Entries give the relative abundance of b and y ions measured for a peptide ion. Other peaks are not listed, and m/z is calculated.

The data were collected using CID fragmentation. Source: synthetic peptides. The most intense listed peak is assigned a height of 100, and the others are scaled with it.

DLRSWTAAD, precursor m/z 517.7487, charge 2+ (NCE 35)
BEGIN PEAKS
mass:901.453 I:9 label:b8
mass:830.416 I:26 label:b7
mass:806.379 I:3 label:y7
mass:759.378 I:10 label:b6
mass:658.331 I:8 label:b5
mass:650.278 I:3 label:y6
mass:472.251 I:2 label:b4
mass:460.235 I:2 label:y8^2
mass:451.230 I:100 label:b8^2
mass:415.711 I:7 label:b7^2
mass:385.219 I:4 label:b3
mass:377.167 I:4 label:y4
mass:276.119 I:4 label:y3
mass:205.082 I:9 label:y2
END PEAKS

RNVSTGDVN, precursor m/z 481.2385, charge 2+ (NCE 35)
BEGIN PEAKS
mass:829.416 I:78 label:b8
mass:730.348 I:33 label:b7
mass:592.257 I:7 label:y6
mass:558.299 I:7 label:b5
mass:505.225 I:7 label:y5
mass:457.252 I:15 label:b4
mass:415.212 I:100 label:b8^2
mass:404.178 I:4 label:y4
mass:370.220 I:15 label:b3
mass:232.129 I:4 label:y2
END PEAKS

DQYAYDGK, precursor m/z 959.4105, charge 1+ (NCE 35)
BEGIN PEAKS
mass:844.384 I:100 label:y7
mass:813.305 I:10 label:b7
mass:756.284 I:45 label:b6
mass:716.325 I:78 label:y6
mass:641.257 I:25 label:b5
mass:553.262 I:36 label:y5
mass:482.225 I:58 label:y4
mass:478.193 I:55 label:b4
mass:407.156 I:56 label:b3
mass:319.161 I:12 label:y3
END PEAKS

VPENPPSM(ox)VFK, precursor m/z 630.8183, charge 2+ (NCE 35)
BEGIN PEAKS
mass:1114.524 I:7 label:b10
mass:1064.508 I:19 label:y9
mass:967.455 I:7 label:b9
mass:935.466 I:32 label:y8
mass:868.387 I:3 label:b8
mass:821.423 I:100 label:y7
mass:724.370 I:17 label:y6
mass:721.352 I:3 label:b7
mass:581.284 I:89 label:y10^2
mass:540.285 I:4 label:y4
mass:537.267 I:5 label:b5
mass:532.758 I:4 label:y9^2
mass:468.236 I:4 label:y8^2
mass:440.214 I:33 label:b4
mass:411.215 I:23 label:y7^2
mass:393.250 I:3 label:y3
mass:362.689 I:1 label:y6^2
mass:326.171 I:8 label:b3
mass:294.181 I:8 label:y2
mass:197.128 I:4 label:b2
END PEAKS

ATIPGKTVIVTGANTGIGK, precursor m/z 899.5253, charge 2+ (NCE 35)
BEGIN PEAKS
mass:1594.916 I:1 label:b17
mass:1512.874 I:7 label:y16
mass:1415.822 I:1 label:y15
mass:1323.763 I:1 label:b14
mass:1230.705 I:16 label:y13
mass:1209.720 I:1 label:b13
mass:1129.658 I:9 label:y12
mass:1081.662 I:3 label:b11
mass:1030.589 I:17 label:y11
mass:980.614 I:3 label:b10
mass:917.505 I:16 label:y10
mass:881.545 I:8 label:b9
mass:864.007 I:2 label:y18^2
mass:826.473 I:1 label:b18^2
mass:818.437 I:18 label:y9
mass:813.483 I:10 label:y17^2
mass:797.962 I:3 label:b17^2
mass:768.461 I:4 label:b8
mass:756.941 I:100 label:y16^2
mass:717.389 I:11 label:y8
mass:679.904 I:3 label:y14^2
mass:669.393 I:3 label:b7
mass:660.367 I:2 label:y7
mass:589.330 I:3 label:y6
mass:568.345 I:2 label:b6
mass:475.287 I:2 label:y5
mass:374.240 I:2 label:y4
END PEAKS

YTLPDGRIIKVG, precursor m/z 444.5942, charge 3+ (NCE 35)
BEGIN PEAKS
mass:590.282 I:15 label:b5
mass:584.856 I:23 label:y11^2
mass:534.332 I:100 label:y10^2
mass:477.790 I:88 label:y9^2
mass:429.264 I:68 label:y8^2
mass:416.287 I:5 label:y4
mass:402.206 I:2 label:b7^2
mass:378.202 I:3 label:b3
mass:371.750 I:20 label:y7^2
mass:343.240 I:2 label:y6^2
mass:303.203 I:2 label:y3
mass:265.118 I:19 label:b2
END PEAKS

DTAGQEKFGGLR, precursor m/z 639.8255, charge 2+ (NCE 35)
BEGIN PEAKS
mass:1104.532 I:3 label:b11
mass:1062.569 I:6 label:y10
mass:991.532 I:16 label:y9
mass:934.427 I:7 label:b9
mass:877.405 I:5 label:b8
mass:806.452 I:29 label:y7
mass:730.337 I:2 label:b7
mass:677.409 I:29 label:y6
mass:602.242 I:8 label:b6
mass:582.312 I:100 label:y11^2
mass:549.314 I:36 label:y5
mass:531.788 I:45 label:y10^2
mass:496.228 I:32 label:b10^2
mass:473.199 I:3 label:b5
mass:467.717 I:2 label:b9^2
mass:403.730 I:3 label:y7^2
mass:402.246 I:18 label:y4
mass:345.224 I:5 label:y3
mass:288.203 I:2 label:y2
mass:217.082 I:1 label:b2
END PEAKS

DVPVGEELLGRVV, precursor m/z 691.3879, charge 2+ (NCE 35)
BEGIN PEAKS
mass:1264.690 I:2 label:b12
mass:1167.673 I:4 label:y11
mass:1165.621 I:26 label:b11
mass:1009.520 I:4 label:b10
mass:971.552 I:5 label:y9
mass:952.499 I:15 label:b9
mass:839.415 I:4 label:b8
mass:785.488 I:2 label:y7
mass:656.445 I:2 label:y6
mass:633.874 I:28 label:y12^2
mass:632.848 I:37 label:b12^2
mass:597.288 I:2 label:b6
mass:584.340 I:100 label:y11^2
mass:583.314 I:75 label:b11^2
mass:543.361 I:4 label:y5
mass:430.277 I:13 label:y4
mass:411.224 I:1 label:b4
mass:373.256 I:3 label:y3
mass:217.155 I:3 label:y2
END PEAKS

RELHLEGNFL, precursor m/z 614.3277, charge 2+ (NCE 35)
BEGIN PEAKS
mass:949.485 I:8 label:b8
mass:835.442 I:2 label:b7
mass:829.420 I:4 label:y7
mass:778.421 I:16 label:b6
mass:692.361 I:6 label:y6
mass:649.378 I:18 label:b5
mass:579.277 I:6 label:y5
mass:548.780 I:100 label:b9^2
mass:536.294 I:14 label:b4
mass:475.246 I:49 label:b8^2
mass:450.235 I:2 label:y4
mass:418.225 I:3 label:b7^2
mass:415.214 I:2 label:y7^2
mass:399.235 I:4 label:b3
mass:389.714 I:4 label:b6^2
mass:286.151 I:2 label:b2
mass:279.170 I:4 label:y2
END PEAKS

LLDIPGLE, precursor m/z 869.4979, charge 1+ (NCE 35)
BEGIN PEAKS
mass:722.445 I:19 label:b7
mass:643.330 I:1 label:y6
mass:609.361 I:5 label:b6
mass:552.339 I:1 label:b5
mass:528.303 I:5 label:y5
mass:455.286 I:2 label:b4
mass:415.219 I:100 label:y4
mass:342.202 I:2 label:b3
mass:261.145 I:2 label:y2
END PEAKS